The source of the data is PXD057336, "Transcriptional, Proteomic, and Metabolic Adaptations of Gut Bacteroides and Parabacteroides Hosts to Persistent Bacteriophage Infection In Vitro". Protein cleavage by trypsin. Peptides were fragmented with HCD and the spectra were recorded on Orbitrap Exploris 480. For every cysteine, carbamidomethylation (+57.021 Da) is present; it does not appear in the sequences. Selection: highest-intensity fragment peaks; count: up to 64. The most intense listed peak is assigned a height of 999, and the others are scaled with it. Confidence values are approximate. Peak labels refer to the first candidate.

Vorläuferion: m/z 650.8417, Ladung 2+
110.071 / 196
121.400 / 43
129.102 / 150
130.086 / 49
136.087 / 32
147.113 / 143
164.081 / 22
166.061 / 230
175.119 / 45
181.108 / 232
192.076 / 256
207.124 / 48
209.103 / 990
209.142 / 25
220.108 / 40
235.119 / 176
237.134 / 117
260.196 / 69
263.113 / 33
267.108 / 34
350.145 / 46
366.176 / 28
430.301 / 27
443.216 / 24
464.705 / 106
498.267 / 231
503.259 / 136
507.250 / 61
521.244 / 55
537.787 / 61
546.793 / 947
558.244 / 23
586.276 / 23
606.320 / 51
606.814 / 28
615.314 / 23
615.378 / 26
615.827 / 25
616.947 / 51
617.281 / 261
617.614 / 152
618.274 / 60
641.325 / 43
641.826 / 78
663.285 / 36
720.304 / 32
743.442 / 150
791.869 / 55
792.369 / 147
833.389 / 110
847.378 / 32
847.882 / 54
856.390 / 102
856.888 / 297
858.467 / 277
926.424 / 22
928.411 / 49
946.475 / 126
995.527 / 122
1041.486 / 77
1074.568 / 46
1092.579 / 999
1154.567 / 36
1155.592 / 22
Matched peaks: {"147.113": "y1", "260.196": "y2", "430.301": "y4", "615.378": "y6", "743.442": "y8", "858.467": "y9", "995.527": "y10", "498.267": "y10++", "1092.579": "y11", "546.793": "y11++", "209.103": "b2", "443.216": "b4", "558.244": "b5", "464.705": "b10++", "1041.486": "b11", "521.244": "b11++", "1154.567": "b12", "129.102": "y1-H2O", "130.086": "y1-NH3", "1074.568": "y11-H2O", "537.787": "y11-H2O++", "606.320": "y12-H2O++", "606.814": "y12-NH3++", "181.108": "a2", "207.124": "internal-HP-CO", "235.119": "internal-HP", "350.145": "internal-PHD", "110.071": "imm. H"}
Likeliest peptide: AHPHDGAGQGLIK (near certain)
Error: +0.4 ppm
Cleavages seen: 9 of 12
Neutral mass: 1299.669 Da
Residues the ladder does not order: A1-H2, G6-A7, G8-Q9